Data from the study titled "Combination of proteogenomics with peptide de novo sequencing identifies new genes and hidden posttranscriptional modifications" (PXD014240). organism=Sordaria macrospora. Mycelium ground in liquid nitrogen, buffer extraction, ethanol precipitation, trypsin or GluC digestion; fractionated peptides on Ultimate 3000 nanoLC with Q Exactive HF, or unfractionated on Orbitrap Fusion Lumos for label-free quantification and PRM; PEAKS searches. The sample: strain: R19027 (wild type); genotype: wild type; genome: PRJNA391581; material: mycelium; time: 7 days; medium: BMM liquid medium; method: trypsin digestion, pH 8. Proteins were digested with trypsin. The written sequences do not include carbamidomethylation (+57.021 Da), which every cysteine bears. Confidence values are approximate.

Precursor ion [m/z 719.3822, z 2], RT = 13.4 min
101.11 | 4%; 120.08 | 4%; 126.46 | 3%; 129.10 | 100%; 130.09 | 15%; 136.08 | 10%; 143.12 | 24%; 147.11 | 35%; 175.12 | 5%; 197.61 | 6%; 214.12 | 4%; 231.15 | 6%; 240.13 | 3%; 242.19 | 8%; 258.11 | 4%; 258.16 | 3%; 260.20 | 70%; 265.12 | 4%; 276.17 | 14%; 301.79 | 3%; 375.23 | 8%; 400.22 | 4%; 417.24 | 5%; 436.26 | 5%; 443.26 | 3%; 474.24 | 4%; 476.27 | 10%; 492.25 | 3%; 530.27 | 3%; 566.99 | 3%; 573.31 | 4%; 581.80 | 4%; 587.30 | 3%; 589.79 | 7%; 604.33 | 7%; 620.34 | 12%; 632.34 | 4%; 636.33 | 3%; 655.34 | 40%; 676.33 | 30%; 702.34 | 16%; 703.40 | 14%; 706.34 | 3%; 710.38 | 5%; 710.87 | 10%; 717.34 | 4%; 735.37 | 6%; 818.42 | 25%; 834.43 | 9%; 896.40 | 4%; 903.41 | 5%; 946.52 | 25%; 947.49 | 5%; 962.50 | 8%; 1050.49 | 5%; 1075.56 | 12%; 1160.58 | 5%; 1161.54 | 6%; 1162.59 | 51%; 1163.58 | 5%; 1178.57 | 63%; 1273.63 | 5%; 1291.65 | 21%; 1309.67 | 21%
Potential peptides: {"KFSEKDVQTDIK": 0.99}
Mods: none | Monoisotopic mass: 1436.7511 Da | Explained intensity: 78% | Bond coverage: 11 of 11 | Source protein: Endoplasmic reticulum chaperone BiP (SMACR_06157, A0A8S8ZYZ2) | Protein positions: 113-124 | Species: Sordaria macrospora
Peaks accounted for: 129.10 -> y_1-18 | 260.20 -> y_2 | 1178.57 -> b_10 | 1162.59 -> y_10 | 655.34 -> y_11(2+) | 147.11 -> y_1 | 946.52 -> y_8 | 818.42 -> y_7 | 1291.65 -> b_11 | 1309.67 -> y_11 | 130.09 -> y_1-17 | 276.17 -> b_2 | 703.40 -> y_6 | 1075.56 -> y_9 | 620.34 -> b_5 | 710.87 -> p-17(2+) | 476.27 -> y_4 | 834.43 -> b_7 | 962.50 -> b_8 | 375.23 -> y_3 | 242.19 -> y_2-18 | 589.79 -> b_10(2+) | 604.33 -> y_5 | 1161.54 -> b_10-17 | 735.37 -> b_6 | 710.38 -> p-18(2+) | 1160.58 -> b_10-18 | 1273.63 -> b_11-18 | 120.08 -> Imm-F | 101.11 -> a_1 | 581.80 -> y_10(2+) | 474.24 -> b_4-18 | 258.16 -> b_2-18 | 587.30 -> y_5-17 | 492.25 -> b_4